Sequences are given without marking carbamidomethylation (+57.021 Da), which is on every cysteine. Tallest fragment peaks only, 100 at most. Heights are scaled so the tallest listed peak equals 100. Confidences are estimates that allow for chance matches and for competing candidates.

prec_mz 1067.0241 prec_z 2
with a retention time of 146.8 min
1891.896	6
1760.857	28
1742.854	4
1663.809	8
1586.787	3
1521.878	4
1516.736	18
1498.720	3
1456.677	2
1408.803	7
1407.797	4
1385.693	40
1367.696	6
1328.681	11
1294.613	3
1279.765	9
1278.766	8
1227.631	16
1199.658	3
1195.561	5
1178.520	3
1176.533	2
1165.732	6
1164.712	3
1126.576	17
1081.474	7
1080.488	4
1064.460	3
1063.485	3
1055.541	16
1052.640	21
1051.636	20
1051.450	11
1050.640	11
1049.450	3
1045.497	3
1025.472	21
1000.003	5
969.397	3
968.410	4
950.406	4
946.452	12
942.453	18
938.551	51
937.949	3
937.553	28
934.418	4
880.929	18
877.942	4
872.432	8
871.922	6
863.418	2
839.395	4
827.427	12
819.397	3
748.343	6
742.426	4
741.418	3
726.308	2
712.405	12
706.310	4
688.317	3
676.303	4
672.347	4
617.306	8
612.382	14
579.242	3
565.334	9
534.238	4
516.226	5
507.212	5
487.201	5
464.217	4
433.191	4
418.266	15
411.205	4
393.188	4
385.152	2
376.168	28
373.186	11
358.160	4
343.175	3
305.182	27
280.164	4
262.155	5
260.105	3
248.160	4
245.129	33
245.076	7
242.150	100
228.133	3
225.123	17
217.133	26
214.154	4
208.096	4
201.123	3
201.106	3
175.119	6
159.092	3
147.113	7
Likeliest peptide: LQMPFMGTTAIDDFFIGTK [99%]
Chemical formula: C98H149N21O28S2
Monoisotopic mass: 2132.0322 Da
Matched intensity: 58%
Bond coverage: 17 of 18
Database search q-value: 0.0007
Source protein: dihydropyrimidinase (NEMVEDRAFT_v1g161336, A7RPQ7)
Position in protein: 70-88
Species: Nematostella vectensis
Neutral mass: 2132.034 Da
Specificity: one end was not made by the enzyme
Fragment assignments:
147.113	y1
214.154	a2
217.133	internal PF-28
225.123	b2-17
242.150	b2
245.129	internal PF
248.160	y2
260.105	internal QM
305.182	y3
373.186	b3
376.168	internal MPF
418.266	y4
433.191	internal PFMG
507.212	internal MPFM
534.238	internal PFMGT
565.334	y5
617.306	b5
712.405	y6
827.427	y7
871.922	y16-18^2+
880.929	y16^2+
942.453	y8
946.452	y17^2+
1055.541	y9
1126.576	y10
1227.631	y11
1328.681	y12
1367.696	y13-18
1385.693	y13
1498.720	y14-18
1516.736	y14
1663.809	y15
1742.854	y16-18
1760.857	y16
1891.896	y17

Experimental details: Sample species: Nematostella vectensis. The enzyme used for digestion was trypsin. Acquisition details: instrument Q Exactive, fragmentation HCD.